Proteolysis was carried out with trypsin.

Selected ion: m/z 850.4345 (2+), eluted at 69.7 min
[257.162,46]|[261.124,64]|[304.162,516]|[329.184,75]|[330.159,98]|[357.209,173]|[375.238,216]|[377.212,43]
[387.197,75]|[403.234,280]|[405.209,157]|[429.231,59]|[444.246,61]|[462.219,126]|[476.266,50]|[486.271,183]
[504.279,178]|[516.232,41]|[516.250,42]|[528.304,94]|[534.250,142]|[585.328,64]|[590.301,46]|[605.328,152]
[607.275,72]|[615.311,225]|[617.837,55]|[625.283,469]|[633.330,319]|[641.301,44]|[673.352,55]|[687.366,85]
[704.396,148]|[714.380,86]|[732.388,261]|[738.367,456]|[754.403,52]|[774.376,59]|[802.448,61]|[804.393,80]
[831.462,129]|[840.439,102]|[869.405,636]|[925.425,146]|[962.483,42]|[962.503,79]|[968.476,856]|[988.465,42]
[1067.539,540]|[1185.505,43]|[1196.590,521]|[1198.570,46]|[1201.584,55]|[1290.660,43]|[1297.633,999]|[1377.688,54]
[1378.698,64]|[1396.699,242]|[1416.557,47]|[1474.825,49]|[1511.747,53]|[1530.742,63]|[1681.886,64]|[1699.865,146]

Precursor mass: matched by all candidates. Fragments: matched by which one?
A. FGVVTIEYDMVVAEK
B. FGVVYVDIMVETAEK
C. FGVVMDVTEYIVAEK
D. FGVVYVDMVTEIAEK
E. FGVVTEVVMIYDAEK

(E)
The number of matched b and y ions is 6 for A, 4 for B, 4 for C, 4 for D and 16 for E.

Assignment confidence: confident, 99%
Assignments:
mz,ion
462.219,y4
625.283,y5
738.367,y6
869.405,y7
968.476,y8
1067.539,y9
1196.590,y10
1297.633,y11
1396.699,y12
304.162,b3
403.234,b4
504.279,b5
633.330,b6
732.388,b7
831.462,b8
962.503,b9
329.184,y3-H2O
607.275,y5-H2O
1378.698,y12-H2O
486.271,b5-H2O
615.311,b6-H2O
714.380,b7-H2O
375.238,a4
605.328,a6
704.396,a7
1699.865,p
429.231,internal VVTE